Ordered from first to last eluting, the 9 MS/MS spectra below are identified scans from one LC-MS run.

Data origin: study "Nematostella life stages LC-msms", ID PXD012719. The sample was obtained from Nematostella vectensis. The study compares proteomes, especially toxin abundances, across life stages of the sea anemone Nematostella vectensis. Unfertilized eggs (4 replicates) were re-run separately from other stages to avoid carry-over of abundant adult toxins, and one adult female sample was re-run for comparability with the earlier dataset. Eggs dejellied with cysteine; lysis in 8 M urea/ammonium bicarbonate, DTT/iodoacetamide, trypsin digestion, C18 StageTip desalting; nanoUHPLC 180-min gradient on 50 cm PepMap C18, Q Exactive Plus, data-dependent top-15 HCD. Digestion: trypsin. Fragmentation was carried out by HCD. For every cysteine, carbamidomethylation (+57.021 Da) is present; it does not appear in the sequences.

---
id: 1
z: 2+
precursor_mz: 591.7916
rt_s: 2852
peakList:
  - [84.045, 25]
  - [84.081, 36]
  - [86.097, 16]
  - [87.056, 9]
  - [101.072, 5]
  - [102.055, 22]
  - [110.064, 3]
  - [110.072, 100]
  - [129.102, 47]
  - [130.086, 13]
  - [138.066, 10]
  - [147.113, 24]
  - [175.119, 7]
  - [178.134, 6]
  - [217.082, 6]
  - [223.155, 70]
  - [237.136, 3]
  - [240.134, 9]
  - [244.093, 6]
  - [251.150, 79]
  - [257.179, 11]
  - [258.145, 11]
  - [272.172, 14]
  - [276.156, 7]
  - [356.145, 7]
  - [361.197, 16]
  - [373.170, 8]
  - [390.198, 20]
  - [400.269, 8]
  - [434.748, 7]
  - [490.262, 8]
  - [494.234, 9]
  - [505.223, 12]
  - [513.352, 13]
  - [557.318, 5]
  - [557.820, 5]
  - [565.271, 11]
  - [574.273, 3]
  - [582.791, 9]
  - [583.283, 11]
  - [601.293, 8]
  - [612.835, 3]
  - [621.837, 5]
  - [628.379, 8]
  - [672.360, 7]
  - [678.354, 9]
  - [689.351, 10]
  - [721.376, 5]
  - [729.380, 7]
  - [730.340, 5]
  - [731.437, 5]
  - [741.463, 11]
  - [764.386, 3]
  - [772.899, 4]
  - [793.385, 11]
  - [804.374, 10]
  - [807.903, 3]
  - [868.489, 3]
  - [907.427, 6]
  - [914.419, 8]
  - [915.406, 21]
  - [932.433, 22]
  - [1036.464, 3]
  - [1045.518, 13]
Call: HLQDAIDNEK
Match probability: 99%
Calculated mass: 1181.5677 Da
Precursor error: +0.8 ppm
Labelled peaks: 110.072 -> imm(H); 251.150 -> b2; 223.155 -> a2; 129.102 -> y1-H2O; 84.081 -> imm(K-NH3); 84.045 -> imm(E-H2O); 147.113 -> y1; 102.055 -> imm(E); 932.433 -> y8; 915.406 -> y8-NH3; 390.198 -> y3; 361.197 -> b3-H2O; 86.097 -> imm(L/I); 1045.518 -> y9; 130.086 -> y1-NH3; 505.223 -> y4; 793.385 -> b7; 258.145 -> y2-H2O; 583.283 -> parent-NH3 2+; 565.271 -> b5; 689.351 -> y6; 804.374 -> y7; 87.056 -> imm(N); 678.354 -> b6; 582.791 -> parent-H2O 2+; 494.234 -> b4; 373.170 -> y3-NH3; 914.419 -> y8-H2O; 276.156 -> y2; 907.427 -> b8; 244.093 -> int QD; 101.072 -> imm(Q); 1036.464 -> b9

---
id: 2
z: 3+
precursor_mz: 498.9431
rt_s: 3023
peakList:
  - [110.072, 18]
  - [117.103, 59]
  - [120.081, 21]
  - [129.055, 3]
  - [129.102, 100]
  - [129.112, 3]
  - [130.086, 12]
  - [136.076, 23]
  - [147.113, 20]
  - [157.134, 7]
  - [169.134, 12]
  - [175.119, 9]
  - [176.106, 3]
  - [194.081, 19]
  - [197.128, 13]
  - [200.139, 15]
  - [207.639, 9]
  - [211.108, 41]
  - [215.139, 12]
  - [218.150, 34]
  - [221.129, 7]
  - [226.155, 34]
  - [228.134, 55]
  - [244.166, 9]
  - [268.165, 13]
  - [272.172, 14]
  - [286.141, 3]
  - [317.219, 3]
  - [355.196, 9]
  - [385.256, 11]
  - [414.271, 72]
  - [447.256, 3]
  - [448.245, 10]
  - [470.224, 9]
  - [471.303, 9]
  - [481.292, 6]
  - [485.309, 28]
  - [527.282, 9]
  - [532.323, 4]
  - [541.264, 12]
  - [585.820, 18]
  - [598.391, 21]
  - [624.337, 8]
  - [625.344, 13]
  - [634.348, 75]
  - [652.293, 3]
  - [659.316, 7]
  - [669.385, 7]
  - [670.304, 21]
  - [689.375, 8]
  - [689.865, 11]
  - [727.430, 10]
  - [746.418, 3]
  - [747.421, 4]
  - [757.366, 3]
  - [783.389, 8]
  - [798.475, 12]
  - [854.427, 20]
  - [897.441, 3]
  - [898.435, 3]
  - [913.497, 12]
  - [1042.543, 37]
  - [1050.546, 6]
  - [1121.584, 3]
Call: VQPKEDAELAPVAK
Match probability: 99%
Calculated mass: 1493.8090 Da
Precursor error: -1.0 ppm
Labelled peaks: 129.102 -> y1-H2O; 634.348 -> y12 2+; 414.271 -> y4; 228.134 -> b2; 211.108 -> b2-NH3; 1042.543 -> y10; 226.155 -> int PK; 218.150 -> y2; 485.309 -> y5; 598.391 -> y6; 670.304 -> int PKEDAE; 147.113 -> y1; 585.820 -> y11 2+; 200.139 -> a2; 625.344 -> y12-H2O 2+; 197.128 -> int PV; 268.165 -> int APV; 130.086 -> y1-NH3; 169.134 -> int PV-CO; 541.264 -> int PKEDA; 913.497 -> y9; 798.475 -> y8; 689.865 -> y13-NH3 2+; 727.430 -> y7; 448.245 -> y9-H2O 2+; 355.196 -> int PKE; 207.639 -> y4 2+; 470.224 -> int PKED; 689.375 -> y13-H2O 2+; 317.219 -> y3

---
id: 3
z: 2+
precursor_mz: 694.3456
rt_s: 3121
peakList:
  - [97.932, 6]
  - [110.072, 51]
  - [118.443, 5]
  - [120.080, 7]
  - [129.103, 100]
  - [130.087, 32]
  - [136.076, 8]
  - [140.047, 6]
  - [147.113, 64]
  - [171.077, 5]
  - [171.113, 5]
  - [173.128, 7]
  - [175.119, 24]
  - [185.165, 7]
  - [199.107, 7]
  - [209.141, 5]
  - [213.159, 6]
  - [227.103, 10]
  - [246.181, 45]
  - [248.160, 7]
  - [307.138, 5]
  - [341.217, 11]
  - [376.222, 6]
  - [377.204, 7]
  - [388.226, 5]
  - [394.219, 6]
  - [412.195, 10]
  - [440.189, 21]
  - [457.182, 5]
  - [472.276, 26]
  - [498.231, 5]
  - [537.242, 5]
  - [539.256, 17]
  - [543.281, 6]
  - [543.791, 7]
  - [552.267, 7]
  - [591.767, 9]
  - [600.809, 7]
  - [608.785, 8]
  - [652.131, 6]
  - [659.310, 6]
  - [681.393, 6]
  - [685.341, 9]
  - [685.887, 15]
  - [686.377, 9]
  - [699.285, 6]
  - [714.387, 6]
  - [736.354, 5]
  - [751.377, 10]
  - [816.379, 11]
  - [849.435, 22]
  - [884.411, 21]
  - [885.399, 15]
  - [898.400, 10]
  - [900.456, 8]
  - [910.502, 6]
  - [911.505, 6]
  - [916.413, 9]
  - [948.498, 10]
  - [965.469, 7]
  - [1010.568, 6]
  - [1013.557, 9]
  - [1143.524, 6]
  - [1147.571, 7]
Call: STNHVEFTPEVK
Match probability: 99%
Calculated mass: 1386.6779 Da
Precursor error: -0.9 ppm
Labelled peaks: 129.103 -> y1-H2O; 147.113 -> y1; 110.072 -> imm(H); 246.181 -> y2; 130.087 -> y1-NH3; 472.276 -> y4; 849.435 -> y7; 440.189 -> b4; 539.256 -> b5; 412.195 -> a4; 227.103 -> int PE; 898.400 -> b8-H2O; 948.498 -> y8; 685.341 -> parent-H2O 2+; 916.413 -> b8; 120.080 -> imm(F); 199.107 -> int TP; 543.281 -> y9 2+; 171.077 -> b2-H2O; 498.231 -> b9-H2O 2+; 171.113 -> int TP-CO

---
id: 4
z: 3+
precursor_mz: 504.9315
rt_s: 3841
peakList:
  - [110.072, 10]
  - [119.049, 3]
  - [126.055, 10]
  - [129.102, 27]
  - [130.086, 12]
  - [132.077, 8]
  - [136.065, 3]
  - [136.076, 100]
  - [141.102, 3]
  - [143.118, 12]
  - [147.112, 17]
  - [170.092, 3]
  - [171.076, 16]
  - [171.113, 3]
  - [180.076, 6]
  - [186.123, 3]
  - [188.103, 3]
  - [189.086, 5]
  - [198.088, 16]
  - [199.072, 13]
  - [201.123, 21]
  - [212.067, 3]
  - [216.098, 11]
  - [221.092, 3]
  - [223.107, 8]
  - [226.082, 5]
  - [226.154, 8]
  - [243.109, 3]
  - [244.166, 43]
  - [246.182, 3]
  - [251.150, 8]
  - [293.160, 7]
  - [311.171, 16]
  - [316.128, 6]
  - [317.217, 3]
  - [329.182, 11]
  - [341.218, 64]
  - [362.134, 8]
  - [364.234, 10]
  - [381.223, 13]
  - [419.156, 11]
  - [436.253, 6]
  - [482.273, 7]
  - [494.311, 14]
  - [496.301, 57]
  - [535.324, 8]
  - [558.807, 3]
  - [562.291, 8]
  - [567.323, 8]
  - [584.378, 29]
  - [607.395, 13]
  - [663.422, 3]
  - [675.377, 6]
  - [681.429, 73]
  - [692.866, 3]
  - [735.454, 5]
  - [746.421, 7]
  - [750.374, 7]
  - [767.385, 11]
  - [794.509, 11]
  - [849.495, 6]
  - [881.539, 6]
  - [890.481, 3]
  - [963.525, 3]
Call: ESYGLNNQILHPK
Match probability: 99%
Calculated mass: 1511.7732 Da
Precursor error: -0.4 ppm
Labelled peaks: 136.076 -> imm(Y); 244.166 -> y2; 129.102 -> y1-H2O; 147.112 -> y1; 494.311 -> y4; 199.072 -> b2-H2O; 381.223 -> y3; 607.395 -> y5; 130.086 -> y1-NH3; 419.156 -> b4-H2O; 364.234 -> int ILH; 110.072 -> imm(H); 567.323 -> y10 2+; 362.134 -> b3-H2O; 226.154 -> y2-H2O; 482.273 -> y8 2+; 849.495 -> y7; 735.454 -> y6; 189.086 -> a2; 963.525 -> y8; 558.807 -> y10-NH3 2+

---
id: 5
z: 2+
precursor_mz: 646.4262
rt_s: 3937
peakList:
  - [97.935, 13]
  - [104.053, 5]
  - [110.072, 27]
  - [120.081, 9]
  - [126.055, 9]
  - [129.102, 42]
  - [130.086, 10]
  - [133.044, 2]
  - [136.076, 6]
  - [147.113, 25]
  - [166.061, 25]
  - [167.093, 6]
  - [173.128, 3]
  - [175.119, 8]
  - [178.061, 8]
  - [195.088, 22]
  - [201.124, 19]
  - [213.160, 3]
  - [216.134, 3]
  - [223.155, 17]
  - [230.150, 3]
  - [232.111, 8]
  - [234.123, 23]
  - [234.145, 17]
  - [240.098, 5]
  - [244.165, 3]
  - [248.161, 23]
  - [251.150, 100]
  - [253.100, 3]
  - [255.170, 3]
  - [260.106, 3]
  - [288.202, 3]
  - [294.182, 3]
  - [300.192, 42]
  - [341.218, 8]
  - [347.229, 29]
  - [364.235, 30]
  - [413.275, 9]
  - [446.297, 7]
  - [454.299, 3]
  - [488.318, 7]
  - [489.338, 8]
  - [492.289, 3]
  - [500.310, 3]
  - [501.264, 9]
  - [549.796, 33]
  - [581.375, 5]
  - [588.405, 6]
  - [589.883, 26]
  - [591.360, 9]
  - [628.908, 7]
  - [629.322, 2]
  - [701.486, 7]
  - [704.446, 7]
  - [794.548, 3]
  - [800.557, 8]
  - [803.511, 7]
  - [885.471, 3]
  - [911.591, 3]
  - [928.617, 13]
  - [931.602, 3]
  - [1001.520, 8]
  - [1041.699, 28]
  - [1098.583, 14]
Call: LHLQVIVKITK
Match probability: 99%
Calculated mass: 1290.8387 Da
Precursor error: -0.7 ppm
Labelled peaks: 251.150 -> b2; 129.102 -> y1-H2O; 364.235 -> b3; 1041.699 -> y9; 110.072 -> imm(H); 589.883 -> y10 2+; 147.113 -> y1; 248.161 -> y2; 223.155 -> a2; 928.617 -> y8; 130.086 -> y1-NH3; 591.360 -> b5; 800.557 -> y7; 341.218 -> int LQV; 489.338 -> y4; 803.511 -> b7; 701.486 -> y6; 704.446 -> b6; 588.405 -> y5; 581.375 -> y10-NH3 2+; 492.289 -> b4; 230.150 -> y2-H2O; 911.591 -> y8-NH3; 213.160 -> int VI; 931.602 -> b8; 454.299 -> int LQVI

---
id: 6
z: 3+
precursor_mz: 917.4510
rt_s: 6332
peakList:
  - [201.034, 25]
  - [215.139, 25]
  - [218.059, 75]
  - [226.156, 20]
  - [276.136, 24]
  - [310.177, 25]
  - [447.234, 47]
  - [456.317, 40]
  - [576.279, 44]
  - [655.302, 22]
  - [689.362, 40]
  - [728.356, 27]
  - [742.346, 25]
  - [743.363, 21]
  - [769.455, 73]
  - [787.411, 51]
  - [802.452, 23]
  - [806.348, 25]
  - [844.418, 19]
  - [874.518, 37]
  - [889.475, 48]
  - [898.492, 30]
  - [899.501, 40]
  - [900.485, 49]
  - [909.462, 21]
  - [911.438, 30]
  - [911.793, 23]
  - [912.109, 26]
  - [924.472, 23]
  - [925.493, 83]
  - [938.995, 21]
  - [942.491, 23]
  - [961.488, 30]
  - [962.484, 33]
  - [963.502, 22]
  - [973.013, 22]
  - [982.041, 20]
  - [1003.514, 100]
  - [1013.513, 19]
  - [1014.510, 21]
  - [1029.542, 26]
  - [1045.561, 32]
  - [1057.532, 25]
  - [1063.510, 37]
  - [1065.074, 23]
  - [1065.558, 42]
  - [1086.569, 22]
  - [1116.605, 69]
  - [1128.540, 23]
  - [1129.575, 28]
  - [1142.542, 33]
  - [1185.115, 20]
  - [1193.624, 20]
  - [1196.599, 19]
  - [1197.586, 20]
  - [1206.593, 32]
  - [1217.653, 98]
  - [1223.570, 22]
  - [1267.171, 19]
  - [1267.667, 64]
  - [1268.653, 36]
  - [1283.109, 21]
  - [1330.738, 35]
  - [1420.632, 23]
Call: GCFQEALKEGDGQLTLNSLIEHYK
Match probability: 99%
Calculated mass: 2749.3381 Da
Precursor error: -2.5 ppm
Labelled peaks: 1003.514 -> y8; 1217.653 -> y10; 218.059 -> b2; 1116.605 -> y9; 889.475 -> y7; 447.234 -> y3; 576.279 -> y4; 689.362 -> y5; 1330.738 -> y11; 911.438 -> parent-H2O 3+; 1129.575 -> y20 2+; 1029.542 -> y18 2+; 806.348 -> b7; 215.139 -> int LT; 310.177 -> y2; 276.136 -> int FQ; 1065.074 -> y19 2+; 1420.632 -> b13; 802.452 -> y6; 911.793 -> parent-NH3 3+; 973.013 -> y17 2+; 1185.115 -> y21-NH3 2+; 1193.624 -> y21 2+; 1267.171 -> y22 2+

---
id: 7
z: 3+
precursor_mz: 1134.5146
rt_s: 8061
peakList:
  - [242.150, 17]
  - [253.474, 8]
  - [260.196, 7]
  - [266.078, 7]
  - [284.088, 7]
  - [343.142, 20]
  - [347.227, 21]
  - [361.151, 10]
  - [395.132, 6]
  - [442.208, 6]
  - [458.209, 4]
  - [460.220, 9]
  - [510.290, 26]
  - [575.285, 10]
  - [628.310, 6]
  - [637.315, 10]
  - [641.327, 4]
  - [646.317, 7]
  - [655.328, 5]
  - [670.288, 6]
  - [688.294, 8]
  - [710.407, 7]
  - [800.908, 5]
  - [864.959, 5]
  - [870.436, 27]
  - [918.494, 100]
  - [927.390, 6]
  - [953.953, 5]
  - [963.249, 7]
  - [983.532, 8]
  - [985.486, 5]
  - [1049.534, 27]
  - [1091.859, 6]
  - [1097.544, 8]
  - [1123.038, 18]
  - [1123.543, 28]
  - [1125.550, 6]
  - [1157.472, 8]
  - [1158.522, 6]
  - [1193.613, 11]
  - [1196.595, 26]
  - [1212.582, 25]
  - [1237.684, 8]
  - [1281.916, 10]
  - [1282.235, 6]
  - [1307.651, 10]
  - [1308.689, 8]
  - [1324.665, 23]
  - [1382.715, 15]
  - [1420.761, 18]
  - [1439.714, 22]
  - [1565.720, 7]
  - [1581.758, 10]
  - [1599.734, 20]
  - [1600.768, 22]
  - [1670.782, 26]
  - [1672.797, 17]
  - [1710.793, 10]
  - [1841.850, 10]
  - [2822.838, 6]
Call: SSWVMTCAYAPSGSFVACGGLDNICSIYSLK
Match probability: 90%
Calculated mass: 3400.5236 Da
Precursor error: -0.5 ppm
Labelled peaks: 1123.543 -> y21 2+ 13C; 870.436 -> y7; 510.290 -> y4; 1670.782 -> y15; 1212.582 -> y10; 1439.714 -> y13; 347.227 -> y3; 343.142 -> b3-H2O; 1599.734 -> y14; 1123.038 -> y21 2+; 575.285 -> int PSGSFV; 1307.651 -> y11-H2O; 361.151 -> b3; 460.220 -> b4; 1157.472 -> b10; 260.196 -> y2; 710.407 -> y6; 442.208 -> b4-H2O

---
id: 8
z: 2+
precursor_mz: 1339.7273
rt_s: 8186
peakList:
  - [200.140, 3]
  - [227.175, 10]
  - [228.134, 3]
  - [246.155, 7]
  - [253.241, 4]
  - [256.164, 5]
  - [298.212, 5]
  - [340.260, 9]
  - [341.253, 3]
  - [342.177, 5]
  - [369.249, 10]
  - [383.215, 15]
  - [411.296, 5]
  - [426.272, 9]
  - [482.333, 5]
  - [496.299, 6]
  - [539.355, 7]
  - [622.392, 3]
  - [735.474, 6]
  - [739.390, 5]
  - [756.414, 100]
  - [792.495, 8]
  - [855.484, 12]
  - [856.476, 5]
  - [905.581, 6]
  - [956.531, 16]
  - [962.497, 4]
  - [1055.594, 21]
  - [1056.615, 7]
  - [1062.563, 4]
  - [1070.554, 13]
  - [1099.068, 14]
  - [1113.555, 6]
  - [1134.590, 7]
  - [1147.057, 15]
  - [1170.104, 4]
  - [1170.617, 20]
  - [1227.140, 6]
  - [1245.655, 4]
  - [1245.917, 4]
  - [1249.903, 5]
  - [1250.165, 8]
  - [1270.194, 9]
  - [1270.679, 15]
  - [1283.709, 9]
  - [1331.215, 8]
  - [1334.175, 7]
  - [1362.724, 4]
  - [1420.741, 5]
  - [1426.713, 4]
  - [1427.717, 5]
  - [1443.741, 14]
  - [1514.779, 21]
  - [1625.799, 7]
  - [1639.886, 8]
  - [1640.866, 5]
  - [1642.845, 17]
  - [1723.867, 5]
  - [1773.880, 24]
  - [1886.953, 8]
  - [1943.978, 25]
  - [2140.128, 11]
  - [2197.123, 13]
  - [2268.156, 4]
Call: LILAAGPVGLMQACLDVTVPYLHAR
Match probability: 99%
Calculated mass: 2677.4448 Da
Precursor error: -1.8 ppm
Labelled peaks: 756.414 -> y6; 1943.978 -> y17; 1773.880 -> y15; 1514.779 -> y13; 1055.594 -> y9; 1170.617 -> y10; 1642.845 -> y14; 956.531 -> y8; 383.215 -> y3; 1443.741 -> y12; 1099.068 -> y20 2+; 1070.554 -> y19 2+; 2197.123 -> y20; 855.484 -> y7; 227.175 -> b2; 369.249 -> int ILAA; 1283.709 -> y11; 340.260 -> b3; 1886.953 -> y16; 792.495 -> b9; 1331.215 -> parent-NH3 2+; 246.155 -> y2; 1625.799 -> y14-NH3; 1134.590 -> y21 2+; 539.355 -> b6; 496.299 -> y4; 905.581 -> b10; 735.474 -> b8; 411.296 -> b4; 482.333 -> b5; 739.390 -> y6-NH3; 298.212 -> int ILA; 1427.717 -> y12-NH3 13C; 256.164 -> int LAA; 1170.104 -> y22 2+; 2268.156 -> y21; 1426.713 -> y12-NH3

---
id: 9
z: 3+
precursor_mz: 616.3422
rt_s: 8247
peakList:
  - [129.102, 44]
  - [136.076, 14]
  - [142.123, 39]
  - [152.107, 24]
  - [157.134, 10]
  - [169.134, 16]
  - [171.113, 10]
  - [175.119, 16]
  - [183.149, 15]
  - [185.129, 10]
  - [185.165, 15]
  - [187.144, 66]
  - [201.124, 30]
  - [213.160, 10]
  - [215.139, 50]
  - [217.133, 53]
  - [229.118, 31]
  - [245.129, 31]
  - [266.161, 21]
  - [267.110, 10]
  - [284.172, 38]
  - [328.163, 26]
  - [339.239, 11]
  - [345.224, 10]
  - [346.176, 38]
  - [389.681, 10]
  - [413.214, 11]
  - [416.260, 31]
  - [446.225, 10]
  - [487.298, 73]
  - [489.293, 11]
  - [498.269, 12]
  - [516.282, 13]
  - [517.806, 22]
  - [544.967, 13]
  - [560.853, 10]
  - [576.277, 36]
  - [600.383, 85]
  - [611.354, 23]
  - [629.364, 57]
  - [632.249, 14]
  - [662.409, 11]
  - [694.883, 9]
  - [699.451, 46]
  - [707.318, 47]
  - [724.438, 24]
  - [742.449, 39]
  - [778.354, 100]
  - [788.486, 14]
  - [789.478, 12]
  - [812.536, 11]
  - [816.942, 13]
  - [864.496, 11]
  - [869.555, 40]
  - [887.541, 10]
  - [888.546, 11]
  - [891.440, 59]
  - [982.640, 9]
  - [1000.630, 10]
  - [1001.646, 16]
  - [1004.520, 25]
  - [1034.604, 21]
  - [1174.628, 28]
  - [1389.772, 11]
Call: LTPFTLGLLIAMYEHK
Match probability: 99%
Calculated mass: 1846.0063 Da
Precursor error: -0.8 ppm
Labelled peaks: 778.354 -> y6; 187.144 -> a2; 891.440 -> y7; 629.364 -> int PFTLGL; 215.139 -> b2; 707.318 -> y5; 129.102 -> y1-H2O; 346.176 -> int TPF; 284.172 -> y2; 576.277 -> y4; 1174.628 -> y10; 328.163 -> int TPF-H2O; 1004.520 -> y8; 266.161 -> y2-H2O; 136.076 -> imm(Y); 544.967 -> y14 3+; 516.282 -> int PFTLG; 816.942 -> y14 2+; 413.214 -> y3; 446.225 -> y7 2+; 389.681 -> y6 2+; 694.883 -> y12 2+